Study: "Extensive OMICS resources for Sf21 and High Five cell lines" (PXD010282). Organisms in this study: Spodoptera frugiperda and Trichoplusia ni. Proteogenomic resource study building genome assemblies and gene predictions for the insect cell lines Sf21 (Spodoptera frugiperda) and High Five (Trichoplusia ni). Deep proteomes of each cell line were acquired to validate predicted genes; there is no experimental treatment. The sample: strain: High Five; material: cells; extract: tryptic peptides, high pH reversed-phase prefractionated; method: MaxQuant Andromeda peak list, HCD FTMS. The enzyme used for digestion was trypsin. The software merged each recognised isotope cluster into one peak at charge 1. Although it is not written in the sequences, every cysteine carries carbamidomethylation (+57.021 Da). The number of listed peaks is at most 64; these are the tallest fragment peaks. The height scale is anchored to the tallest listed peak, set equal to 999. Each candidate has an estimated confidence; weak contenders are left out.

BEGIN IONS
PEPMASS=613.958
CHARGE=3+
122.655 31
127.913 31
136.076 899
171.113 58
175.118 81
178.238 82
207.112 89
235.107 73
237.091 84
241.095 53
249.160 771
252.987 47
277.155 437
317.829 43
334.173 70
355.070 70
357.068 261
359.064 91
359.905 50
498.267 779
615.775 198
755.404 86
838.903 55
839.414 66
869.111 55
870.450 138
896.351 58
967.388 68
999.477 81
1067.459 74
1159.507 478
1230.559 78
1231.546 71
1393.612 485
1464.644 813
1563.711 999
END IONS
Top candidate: YLVAYACEDKEPPER
Probability: 0.99
Modifications: only the fixed ones
Formula: C81H122N20O27S
Calculated monoisotopic mass: 1838.8509 Da
Cleavages seen: 10 of 14
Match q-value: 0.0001
Organism: Trichoplusia ni
Residues the ladder does not order: E8-D9, K10-E11, P12-E14
Fragment annotation: 136.08 = immonium Y | 171.11 = int VA | 175.12 = y1 | 207.11 = int AY-CO | 235.11 = int AY | 249.16 = a2 | 277.16 = b2 | 498.27 = y4 | 615.78 = y10++ | 755.40 = y6 | 838.90 = y14++ | 999.48 = y8 | 1067.46 = b9-H2O | 1159.51 = y9 | 1393.61 = y11 | 1464.64 = y12 | 1563.71 = y13